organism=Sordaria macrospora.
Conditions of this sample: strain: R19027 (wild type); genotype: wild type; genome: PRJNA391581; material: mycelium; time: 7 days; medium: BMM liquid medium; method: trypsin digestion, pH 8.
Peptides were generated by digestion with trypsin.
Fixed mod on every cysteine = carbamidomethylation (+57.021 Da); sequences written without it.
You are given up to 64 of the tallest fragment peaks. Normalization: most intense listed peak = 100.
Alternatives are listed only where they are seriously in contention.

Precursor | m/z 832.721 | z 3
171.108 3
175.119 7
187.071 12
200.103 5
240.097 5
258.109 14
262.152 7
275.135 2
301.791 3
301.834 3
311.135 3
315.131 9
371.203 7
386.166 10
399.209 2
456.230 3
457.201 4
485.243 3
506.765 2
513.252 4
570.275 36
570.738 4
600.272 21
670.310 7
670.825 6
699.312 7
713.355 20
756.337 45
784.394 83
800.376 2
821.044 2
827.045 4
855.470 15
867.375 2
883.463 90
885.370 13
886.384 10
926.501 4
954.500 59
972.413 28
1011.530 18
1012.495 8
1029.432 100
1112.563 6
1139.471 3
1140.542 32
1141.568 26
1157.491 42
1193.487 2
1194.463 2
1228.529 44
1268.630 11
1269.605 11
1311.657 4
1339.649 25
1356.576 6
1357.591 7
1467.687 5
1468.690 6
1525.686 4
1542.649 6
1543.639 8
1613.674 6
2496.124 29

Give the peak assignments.
175.119 y1 +R, 262.152 y2 +S, 399.209 y3 +H, 456.230 y4 +G, 513.252 y5 +G, 570.275 y6 +G, 699.312 y7 +E, 756.337 y8 +G, 885.370 y9 +E, 972.413 y10 +S, 1029.432 y11 +G, 1157.491 y12 +Q, 1228.529 y13 +A, 1356.576 y14 +Q, 1542.649 y16 +GE, 1613.674 y17 +A, 371.203 b3 +RVD, 485.243 b4 +N, 600.272 b5 +D, 713.355 b6 +L, 784.394 b7 +A, 883.463 b8 +V, 954.500 b9 +A, 1011.530 b10 +G, 1268.630 b12 +EQ, 1339.649 b13 +A, 867.375 y9-H2O, 1139.471 y12-H2O, 570.738 y12-NH3^2, 855.470 a8, 926.501 a9, 1311.657 a13, 827.045 precursor-NH3^3, 187.071 int. GE, 200.103 int. QA, 240.097 int. EQ-H2O, 258.109 int. EQ, 315.131 int. GEQ, 386.166 int. AGEQ, 457.201 int. EQAQ, 1543.639 y16 iso1

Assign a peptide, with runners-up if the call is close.
RVDNDLAVAGEQAQGSEGEGGGHSR [very strong, 99%]

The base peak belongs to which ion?
The ion y11 accounts for m/z 1029.432: the last 11 residues (GSEGEGGGHSR), charge 1+.